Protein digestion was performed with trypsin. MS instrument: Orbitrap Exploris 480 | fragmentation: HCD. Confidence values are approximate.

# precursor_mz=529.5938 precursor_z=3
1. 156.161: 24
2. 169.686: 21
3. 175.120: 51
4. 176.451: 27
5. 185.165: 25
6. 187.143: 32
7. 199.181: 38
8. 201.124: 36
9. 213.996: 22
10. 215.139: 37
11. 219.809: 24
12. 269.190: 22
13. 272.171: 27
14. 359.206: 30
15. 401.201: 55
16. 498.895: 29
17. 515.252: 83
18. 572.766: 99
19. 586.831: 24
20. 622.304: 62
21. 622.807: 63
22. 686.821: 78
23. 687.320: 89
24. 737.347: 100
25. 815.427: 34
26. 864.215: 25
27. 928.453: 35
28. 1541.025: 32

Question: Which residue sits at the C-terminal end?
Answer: R, arginine.

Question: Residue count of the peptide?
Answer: Residues: 13.

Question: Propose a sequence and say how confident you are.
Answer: LTEVDIDDEERPR (99%)

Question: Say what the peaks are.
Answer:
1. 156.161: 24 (unknown)
2. 169.686: 21 (unknown)
3. 175.120: 51 (y1)
4. 176.451: 27 (unknown)
5. 185.165: 25 (unknown)
6. 187.143: 32 (a2)
7. 199.181: 38 (unknown)
8. 201.124: 36 (unknown)
9. 213.996: 22 (unknown)
10. 215.139: 37 (b2)
11. 219.809: 24 (unknown)
12. 269.190: 22 (unknown)
13. 272.171: 27 (y2)
14. 359.206: 30 (unknown)
15. 401.201: 55 (y6^2)
16. 498.895: 29 (unknown)
17. 515.252: 83 (y8^2)
18. 572.766: 99 (y9^2)
19. 586.831: 24 (unknown)
20. 622.304: 62 (y10^2)
21. 622.807: 63 (y10^2 M+1)
22. 686.821: 78 (y11^2)
23. 687.320: 89 (y11^2 M+1)
24. 737.347: 100 (y12^2)
25. 815.427: 34 (unknown)
26. 864.215: 25 (unknown)
27. 928.453: 35 (unknown)
28. 1541.025: 32 (unknown)

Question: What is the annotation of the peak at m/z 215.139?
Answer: The signal at m/z 215.139 is annotated b2: the first 2 residues (LT), charge 1+.